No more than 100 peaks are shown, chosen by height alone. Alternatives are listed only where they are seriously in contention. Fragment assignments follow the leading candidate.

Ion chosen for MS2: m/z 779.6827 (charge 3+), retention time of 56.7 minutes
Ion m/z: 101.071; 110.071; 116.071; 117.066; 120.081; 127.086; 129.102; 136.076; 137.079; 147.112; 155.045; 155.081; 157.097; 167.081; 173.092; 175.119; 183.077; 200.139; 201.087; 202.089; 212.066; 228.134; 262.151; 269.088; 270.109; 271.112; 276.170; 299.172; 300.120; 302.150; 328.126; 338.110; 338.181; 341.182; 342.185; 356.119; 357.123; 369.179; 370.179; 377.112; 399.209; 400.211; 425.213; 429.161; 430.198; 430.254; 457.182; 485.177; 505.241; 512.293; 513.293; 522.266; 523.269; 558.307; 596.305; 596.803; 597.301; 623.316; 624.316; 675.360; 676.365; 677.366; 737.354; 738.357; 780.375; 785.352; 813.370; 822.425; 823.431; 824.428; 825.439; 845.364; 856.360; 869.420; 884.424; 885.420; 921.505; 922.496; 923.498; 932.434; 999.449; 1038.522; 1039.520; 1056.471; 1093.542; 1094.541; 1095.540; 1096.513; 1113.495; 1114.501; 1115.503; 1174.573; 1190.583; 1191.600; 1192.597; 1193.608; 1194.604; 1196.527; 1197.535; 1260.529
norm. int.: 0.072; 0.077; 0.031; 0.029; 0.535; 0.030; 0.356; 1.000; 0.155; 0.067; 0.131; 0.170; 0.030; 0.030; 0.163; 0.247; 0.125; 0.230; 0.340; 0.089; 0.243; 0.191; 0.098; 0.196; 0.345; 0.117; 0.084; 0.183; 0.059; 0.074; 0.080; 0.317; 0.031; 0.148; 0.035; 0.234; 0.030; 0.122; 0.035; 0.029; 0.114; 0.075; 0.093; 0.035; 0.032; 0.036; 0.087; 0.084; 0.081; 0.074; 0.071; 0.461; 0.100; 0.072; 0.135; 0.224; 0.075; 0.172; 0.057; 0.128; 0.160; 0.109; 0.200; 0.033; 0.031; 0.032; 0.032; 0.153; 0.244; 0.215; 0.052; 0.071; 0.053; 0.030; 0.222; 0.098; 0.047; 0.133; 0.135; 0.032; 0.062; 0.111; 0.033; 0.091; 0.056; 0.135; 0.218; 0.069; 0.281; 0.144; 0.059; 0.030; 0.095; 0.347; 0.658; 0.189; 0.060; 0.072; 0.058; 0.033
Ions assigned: 136.076 immonium Y, 120.081 immonium F, 522.266 y4, 1113.495 y10, 175.119 y1, 212.066 b3-NH3, 356.119 b5-NH3, 884.424 y7, 737.354 y6, 269.088 b4-NH3, 623.316 y5, 137.079 immonium Y isotope, 1114.501 y10 isotope, 155.045 b2-NH3, 369.179 y6 2+, 523.269 y4 isotope, 885.420 y7 isotope, 425.213 y3, 1056.471 y9, 505.241 y4-NH3, 302.150 int. PGF, 101.071 immonium Q, 1196.527 y11-CH4SO, 845.364 y15 2+, 999.449 y8, 1115.503 y10 2nd isotope, 1197.535 y11-CH4SO isotope, 624.316 y5 isotope, 738.357 y6 isotope, 1260.529 y11, 785.352 b9-NH3, 813.370 y15-CH4SO 2+, 338.181 y2, 357.123 b5-NH3 isotope, 377.112 int. M[Oxidation]GGD
Putative peptide: GNGGSFKPGFQM[Oxidation]GGDFNTPSYR, probability 0.99
Mods: oxidation on M12
Calculated monoisotopic mass: 2336.0280 Da
Precursor mass error: -0.8 ppm
Bond coverage: 12 of 21
Precursor neutral mass: 2336.026 Da
Order taken from the database: G1-K7, P8-Q11

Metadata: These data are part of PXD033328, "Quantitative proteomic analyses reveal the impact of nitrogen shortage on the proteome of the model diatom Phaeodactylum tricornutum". The sample was obtained from Phaeodactylum tricornutum. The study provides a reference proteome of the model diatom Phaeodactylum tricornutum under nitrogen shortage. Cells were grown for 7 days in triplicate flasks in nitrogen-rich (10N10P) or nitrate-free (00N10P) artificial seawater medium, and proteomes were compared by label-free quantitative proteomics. Proteins were proteolysed with trypsin. MS/MS on Q Exactive HF, fragmentation by HCD.